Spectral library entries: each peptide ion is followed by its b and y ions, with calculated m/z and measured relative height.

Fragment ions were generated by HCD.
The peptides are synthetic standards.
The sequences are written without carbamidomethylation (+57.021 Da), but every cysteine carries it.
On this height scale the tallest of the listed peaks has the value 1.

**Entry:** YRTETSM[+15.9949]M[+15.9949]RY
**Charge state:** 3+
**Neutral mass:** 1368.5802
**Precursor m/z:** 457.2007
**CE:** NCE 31
mass rel_int Annotation
550.2620 1.000 b(4)+
485.2177 0.740 y(3)+
421.2194 0.710 b(3)+
632.2531 0.440 y(4)+
651.3097 0.360 b(5)+
182.0812 0.250 y(1)+
338.1823 0.240 y(2)+
320.1717 0.220 b(2)+
719.2851 0.220 y(5)+
360.1462 0.170 y(5)++
275.6346 0.150 b(4)++
316.6302 0.140 y(4)++
738.3417 0.140 b(6)+
326.1585 0.090 b(5)++
243.1125 0.050 y(3)++
603.7657 0.040 y(9)++
820.3328 0.040 y(6)+
211.1133 0.030 b(3)++
369.6745 0.030 b(6)++
410.6700 0.020 y(6)++
885.3771 0.020 b(7)+
//

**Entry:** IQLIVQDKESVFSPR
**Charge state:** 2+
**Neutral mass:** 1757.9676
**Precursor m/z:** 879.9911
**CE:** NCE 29
mass rel_int Annotation
355.2340 1.000 b(3)+
242.1499 0.806 b(2)+
1291.6641 0.667 y(11)+
1192.5957 0.444 y(10)+
759.4197 0.361 y(13)++
468.3181 0.222 b(4)+
702.8777 0.222 y(12)++
1064.5371 0.222 y(9)+
646.3357 0.194 y(11)++
949.5101 0.194 y(8)+
692.3726 0.167 y(6)+
1404.7482 0.167 y(12)+
1517.8323 0.167 y(13)+
821.4152 0.139 y(7)+
823.4490 0.139 y(14)++
359.2037 0.111 y(3)+
272.1717 0.083 y(2)+
506.2722 0.083 y(4)+
567.3865 0.056 b(5)+
175.1190 0.028 y(1)+
596.8015 0.028 y(10)++
605.3406 0.028 y(5)+
//

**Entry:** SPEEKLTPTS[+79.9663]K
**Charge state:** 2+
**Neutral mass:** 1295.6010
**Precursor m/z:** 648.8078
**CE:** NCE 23
mass rel_int Annotation
512.2116 1.000 y(4)+
785.4039 0.950 b(7)+
684.3563 0.470 b(6)+
613.2593 0.460 y(5)+
556.7654 0.420 y(9)++
983.5044 0.260 b(9)+
571.2722 0.250 b(5)+
443.1772 0.210 b(4)+
605.2917 0.210 y(10)++
726.3433 0.200 y(6)+
147.1128 0.120 y(1)+
185.0921 0.120 b(2)+
314.1347 0.120 b(3)+
854.4383 0.090 y(7)+
1112.5234 0.080 y(9)+
882.4567 0.050 b(8)+
//

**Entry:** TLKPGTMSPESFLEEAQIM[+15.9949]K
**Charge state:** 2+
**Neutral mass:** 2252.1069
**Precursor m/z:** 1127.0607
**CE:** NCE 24
mass rel_int Annotation
955.9473 1.000 y(17)++
1019.9948 0.310 y(18)++
1910.8875 0.240 y(17)+
923.9482 0.130 b(17)++
1437.6930 0.110 y(12)+
294.1482 0.090 y(2)+
1846.8892 0.080 b(17)+
343.2340 0.070 b(3)+
606.3279 0.070 y(5)+
407.2323 0.060 y(3)+
816.4284 0.060 b(8)+
864.4131 0.050 y(7)+
535.2908 0.040 y(4)+
729.3964 0.040 b(7)+
1647.7935 0.040 b(15)+
735.3705 0.030 y(6)+
980.4902 0.030 b(18)++
1054.0079 0.030 b(19)++
1524.7251 0.030 y(13)+
147.1128 0.020 y(1)+
215.1390 0.020 b(2)+
598.3559 0.020 b(6)+
977.4972 0.020 y(8)+
1042.5238 0.020 b(10)+
1124.5657 0.020 y(9)+
1276.6241 0.020 b(12)+
1389.7083 0.020 b(13)+
1518.7509 0.020 b(14)+
//

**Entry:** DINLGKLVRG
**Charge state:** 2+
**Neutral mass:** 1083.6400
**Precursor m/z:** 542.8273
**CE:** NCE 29
mass rel_int Annotation
629.4093 1.000 y(6)+
428.7718 0.840 y(8)++
343.1612 0.710 b(3)+
856.5363 0.390 y(8)+
485.3138 0.340 y(9)++
229.1183 0.290 b(2)+
444.2929 0.290 y(4)+
742.4934 0.280 y(7)+
572.3879 0.170 y(5)+
331.2088 0.100 y(3)+
371.7503 0.100 y(7)++
456.2453 0.100 b(4)+
505.3113 0.090 b(9)++
232.1404 0.070 y(2)+
513.2667 0.030 b(5)+
754.4457 0.030 b(7)+
315.2083 0.020 y(6)++
853.5142 0.010 b(8)+
//

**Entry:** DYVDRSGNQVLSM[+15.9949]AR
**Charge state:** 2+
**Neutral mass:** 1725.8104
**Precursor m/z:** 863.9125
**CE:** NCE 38
mass rel_int Annotation
279.0975 1.000 b(2)+
175.1190 0.906 y(1)+
1134.5175 0.594 b(10)+
1035.4490 0.469 b(9)+
246.1561 0.375 y(2)+
649.2940 0.344 b(5)+
1247.6014 0.312 b(11)+
518.2281 0.250 b(9)++
378.1660 0.219 b(3)+
617.8197 0.219 y(11)++
907.3904 0.219 b(8)+
806.3990 0.188 y(14)++
991.4990 0.156 y(9)+
1334.6335 0.156 b(12)+
480.2235 0.125 y(4)+
593.3076 0.125 y(5)+
793.3475 0.094 b(7)+
1078.5310 0.094 y(10)+
567.7623 0.062 b(10)++
//

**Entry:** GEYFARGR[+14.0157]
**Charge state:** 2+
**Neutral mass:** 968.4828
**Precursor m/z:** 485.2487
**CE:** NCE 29
mass rel_int Annotation
392.2166 1.000 y(6)++
187.0713 0.150 b(2)+
350.1347 0.150 b(3)+
246.1561 0.090 y(2)+
189.1346 0.070 y(1)+
310.6850 0.070 y(5)++
781.3628 0.060 b(7)+
456.7379 0.050 y(7)++
473.2943 0.050 y(4)+
724.3413 0.050 b(6)+
620.3627 0.040 y(5)+
783.4260 0.030 y(6)+
237.1508 0.020 y(4)++
497.2031 0.010 b(4)+
//

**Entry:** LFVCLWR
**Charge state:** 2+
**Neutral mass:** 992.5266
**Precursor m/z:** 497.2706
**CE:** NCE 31
mass rel_int Annotation
733.3814 1.000 y(5)+
634.3130 0.550 y(4)+
261.1598 0.310 b(2)+
880.4498 0.280 y(6)+
474.2823 0.120 y(3)+
175.1190 0.060 y(1)+
361.1983 0.060 y(2)+
367.1943 0.050 y(5)++
360.2282 0.020 b(3)+
440.7285 0.020 y(6)++
317.6601 0.010 y(4)++
//

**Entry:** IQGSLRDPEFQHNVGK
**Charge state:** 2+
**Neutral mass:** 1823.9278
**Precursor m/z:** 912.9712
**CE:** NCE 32
mass rel_int Annotation
761.8735 1.000 b(13)++
770.4155 0.580 b(7)+
1271.6378 0.410 b(11)+
811.4077 0.270 b(14)++
704.8521 0.210 b(12)++
417.2456 0.200 y(4)+
1055.5269 0.200 y(9)+
996.5109 0.150 b(9)+
554.3045 0.130 y(5)+
1408.6968 0.130 b(12)+
839.9185 0.110 b(15)++
1143.5793 0.100 b(10)+
204.1343 0.080 y(2)+
303.2027 0.080 y(3)+
242.1499 0.060 b(2)+
682.3631 0.060 y(6)+
636.3226 0.050 b(11)++
792.3999 0.050 y(14)++
1583.7925 0.050 y(14)+
147.1128 0.040 y(1)+
829.4315 0.040 y(7)+
856.4291 0.040 y(15)++
//

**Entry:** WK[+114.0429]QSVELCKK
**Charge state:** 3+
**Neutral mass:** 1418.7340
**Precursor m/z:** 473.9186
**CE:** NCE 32
mass rel_int Annotation
677.3651 1.000 y(5)+
548.3225 0.530 y(4)+
435.2384 0.420 y(3)+
644.3151 0.230 b(4)+
275.2078 0.180 y(2)+
863.4655 0.170 y(7)+
617.3347 0.160 y(9)++
147.1128 0.150 y(1)+
557.2831 0.140 b(3)+
776.4335 0.140 y(6)+
429.2245 0.130 b(2)+
274.6649 0.110 y(4)++
496.2657 0.090 y(8)++
388.7204 0.080 y(6)++
743.3835 0.080 b(5)+
372.1954 0.070 b(5)++
991.5241 0.070 y(8)+
339.1862 0.060 y(5)++
432.2364 0.060 y(7)++
872.4261 0.050 b(6)+
637.3215 0.040 b(9)++
279.1452 0.020 b(3)++
322.6612 0.020 b(4)++
//

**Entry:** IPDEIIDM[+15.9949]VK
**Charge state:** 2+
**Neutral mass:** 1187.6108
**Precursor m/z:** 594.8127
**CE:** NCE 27
mass rel_int Annotation
538.2706 1.000 y(9)++
978.4812 0.140 y(8)+
621.3276 0.100 y(5)+
1075.5339 0.100 y(9)+
455.2137 0.060 b(4)+
734.4117 0.060 y(6)+
508.2436 0.050 y(4)+
863.4543 0.050 y(7)+
211.1441 0.040 b(2)+
568.2977 0.040 b(5)+
147.1128 0.020 y(1)+
326.1711 0.020 b(3)+
393.2166 0.020 y(3)+
//

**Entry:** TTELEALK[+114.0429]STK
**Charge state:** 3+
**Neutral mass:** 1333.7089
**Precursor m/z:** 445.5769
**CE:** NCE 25
mass rel_int Annotation
577.3304 1.000 y(4)+
761.4516 0.510 y(6)+
335.1925 0.500 y(3)+
203.1026 0.420 b(2)+
445.7507 0.390 y(7)++
147.1128 0.360 y(1)+
890.4942 0.350 y(7)+
690.4145 0.320 y(5)+
502.2928 0.230 y(8)++
617.3379 0.190 y(10)++
645.3090 0.180 b(6)+
345.7109 0.170 y(5)++
332.1452 0.140 b(3)+
566.8140 0.140 y(9)++
381.2294 0.130 y(6)++
574.2719 0.120 b(5)+
248.1605 0.090 y(2)+
289.1689 0.090 y(4)++
//

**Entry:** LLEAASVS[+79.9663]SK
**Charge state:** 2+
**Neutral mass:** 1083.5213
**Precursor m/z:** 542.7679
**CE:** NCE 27
mass rel_int Annotation
227.1754 1.000 b(2)+
858.3605 0.900 y(8)+
729.3179 0.510 y(7)+
658.2808 0.300 y(6)+
356.2180 0.280 b(3)+
587.2437 0.230 y(5)+
971.4445 0.230 y(9)+
401.1432 0.140 y(3)+
234.1448 0.090 y(2)+
427.2551 0.090 b(4)+
147.1128 0.060 y(1)+
486.2259 0.040 y(9)++
500.2116 0.040 y(4)+
498.2922 0.030 b(5)+
429.6839 0.020 y(8)++
//

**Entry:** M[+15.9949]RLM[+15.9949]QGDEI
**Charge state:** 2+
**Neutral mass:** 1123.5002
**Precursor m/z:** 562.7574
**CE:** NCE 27
mass rel_int Annotation
993.4128 1.000 b(8)+
864.3702 0.930 b(7)+
564.2632 0.700 b(4)+
432.6888 0.660 b(7)++
692.3218 0.420 b(5)+
132.1019 0.380 y(1)+
497.2101 0.310 b(8)++
749.3433 0.270 b(6)+
433.1929 0.210 y(4)+
375.1753 0.150 b(6)++
417.2278 0.150 b(3)+
561.2515 0.150 y(5)+
261.1445 0.130 y(2)+
304.1438 0.120 b(2)+
346.6646 0.090 b(5)++
282.6353 0.050 b(4)++
376.1714 0.030 y(3)+
//